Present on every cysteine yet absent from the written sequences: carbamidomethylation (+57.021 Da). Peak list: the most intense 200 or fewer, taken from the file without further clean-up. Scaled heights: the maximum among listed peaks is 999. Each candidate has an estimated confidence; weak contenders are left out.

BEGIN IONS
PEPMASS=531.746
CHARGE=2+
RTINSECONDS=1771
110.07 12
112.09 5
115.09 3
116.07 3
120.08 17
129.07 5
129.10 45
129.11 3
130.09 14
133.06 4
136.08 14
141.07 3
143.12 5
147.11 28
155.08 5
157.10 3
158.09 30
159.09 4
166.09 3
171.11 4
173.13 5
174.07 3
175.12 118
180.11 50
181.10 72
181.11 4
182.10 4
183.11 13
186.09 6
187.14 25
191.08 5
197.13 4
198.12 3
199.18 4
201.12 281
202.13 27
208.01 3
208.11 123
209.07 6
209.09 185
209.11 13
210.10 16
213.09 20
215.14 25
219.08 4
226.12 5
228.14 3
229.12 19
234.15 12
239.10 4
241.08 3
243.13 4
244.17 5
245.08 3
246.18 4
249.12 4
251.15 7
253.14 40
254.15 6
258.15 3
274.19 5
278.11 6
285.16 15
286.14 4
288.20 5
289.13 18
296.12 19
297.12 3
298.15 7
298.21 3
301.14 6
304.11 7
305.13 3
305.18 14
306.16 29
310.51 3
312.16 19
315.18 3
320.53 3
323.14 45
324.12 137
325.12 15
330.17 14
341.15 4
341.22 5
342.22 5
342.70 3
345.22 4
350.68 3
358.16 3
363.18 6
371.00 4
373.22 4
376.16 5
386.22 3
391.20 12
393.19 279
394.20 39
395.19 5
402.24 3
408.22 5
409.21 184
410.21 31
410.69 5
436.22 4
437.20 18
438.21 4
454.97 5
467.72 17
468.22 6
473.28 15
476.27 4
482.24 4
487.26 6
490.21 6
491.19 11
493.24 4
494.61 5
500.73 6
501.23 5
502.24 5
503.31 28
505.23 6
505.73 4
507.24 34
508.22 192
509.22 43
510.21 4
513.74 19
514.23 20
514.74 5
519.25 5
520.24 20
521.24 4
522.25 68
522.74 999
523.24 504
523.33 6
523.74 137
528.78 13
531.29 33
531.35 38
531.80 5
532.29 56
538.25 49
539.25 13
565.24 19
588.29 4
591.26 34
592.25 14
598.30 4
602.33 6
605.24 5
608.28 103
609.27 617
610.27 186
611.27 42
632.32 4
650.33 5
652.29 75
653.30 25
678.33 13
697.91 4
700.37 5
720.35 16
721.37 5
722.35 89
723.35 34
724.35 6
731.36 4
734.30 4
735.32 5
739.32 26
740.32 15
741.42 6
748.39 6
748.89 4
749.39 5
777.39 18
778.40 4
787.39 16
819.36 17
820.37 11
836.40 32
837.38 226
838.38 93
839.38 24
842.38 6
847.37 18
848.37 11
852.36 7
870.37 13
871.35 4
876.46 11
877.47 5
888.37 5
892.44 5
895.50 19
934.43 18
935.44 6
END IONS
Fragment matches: y1 +R = 175.12; y2 +M = 306.16; y3 +S = 393.19; y4 +N(deam) = 508.22; y5 +T = 609.27; y6 +I = 722.35; y7 +D = 837.38; y8 +P = 934.43; y8(2+) = 467.72; b2 +QP = 226.12; b3 +D = 341.15; b8 = 888.37; y1-NH3 = 158.09; y2-NH3 = 289.13; y3-NH3 = 376.16; y4-H2O = 490.21; y4-NH3 = 491.19; y5-H2O = 591.26; y5-NH3 = 592.25; y7-H2O = 819.36; b2-H2O = 208.11; b2-NH3 = 209.09; b3-H2O = 323.14; b3-NH3 = 324.12; b4-H2O = 436.22; b4-NH3 = 437.20; b5-NH3 = 538.25; b6-H2O = 652.29; b7-H2O = 739.32; b8-H2O = 870.37; b8-NH3 = 871.35; a2 = 198.12; parent-H2O(2+) = 522.74; internal IT-CO = 187.14; internal SM-CO = 191.08; internal IT-H2O = 197.13; internal DI-CO = 201.12; internal PD = 213.09; internal IT = 215.14; internal SM = 219.08; internal DI = 229.12; internal TN(deam)S = 304.11; internal DIT-H2O = 312.16; internal DIT = 330.17; immonium R-NH3 = 112.09; internal DI-CO isotope = 202.13; b2-H2O isotope = 209.11; b2-NH3 isotope = 210.10; b3-NH3 isotope = 325.12; y3 isotope = 394.20; b4-NH3 isotope = 438.21; y8(2+) isotope = 468.22; y4 isotope = 509.22; parent-H2O(2+) isotope = 523.24; parent-H2O(2+) 2nd isotope = 523.74; b5-NH3 isotope = 539.25; y5 isotope = 610.27; y5 2nd isotope = 611.27; b6-H2O isotope = 653.30; y6 isotope = 723.35; b7-H2O isotope = 740.32; y7-H2O isotope = 820.37; y7 isotope = 838.38; y7 2nd isotope = 839.38; y8 isotope = 935.44
First choice: QPDITN(deam)SMR
Confidence in the match: 99%
Modified residues: deamidation on N6
Molecular formula: C42H71N13O17S
Intensity explained: 76%
Cleavages seen: 8 of 8
From protein: Cyclin-A2 (CCNA2, P20248)
Position in protein: 203-211
Organism: Homo sapiens
Neutral mass: 1061.477 Da
Order not fixed by the main ion series: none

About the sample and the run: The sample is from Homo sapiens. The digestion used trypsin. Peptides were fragmented with HCD.